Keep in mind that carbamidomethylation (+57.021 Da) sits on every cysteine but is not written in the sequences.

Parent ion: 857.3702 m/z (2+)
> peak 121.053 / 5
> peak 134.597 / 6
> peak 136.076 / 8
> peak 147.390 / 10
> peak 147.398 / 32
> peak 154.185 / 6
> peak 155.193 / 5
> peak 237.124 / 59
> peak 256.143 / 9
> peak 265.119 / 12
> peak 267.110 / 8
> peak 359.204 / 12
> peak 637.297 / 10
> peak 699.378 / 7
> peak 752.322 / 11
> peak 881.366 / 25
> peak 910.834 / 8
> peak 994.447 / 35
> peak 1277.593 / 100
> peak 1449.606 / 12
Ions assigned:
1277.593  y10
237.124  a2
994.447  y8
881.366  y7
359.204  y3
265.119  b2
752.322  y6
637.297  y5
136.076  Y immonium
Call: TYGDPWLEDYDSPR
Certainty: almost certain
Other possibilities: nothing close
PTMs: none | Chemical formula: C77H104N18O27 | Theoretical neutral mass: 1712.7318 Da | Explained intensity: 72% | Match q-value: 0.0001 | Neutral mass: 1712.726 Da

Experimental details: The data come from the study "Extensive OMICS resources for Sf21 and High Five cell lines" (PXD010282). Species listed for the study: Spodoptera frugiperda and Trichoplusia ni. Digestion protease: trypsin. Fragments with a clear isotope pattern were recalculated as singly charged ions.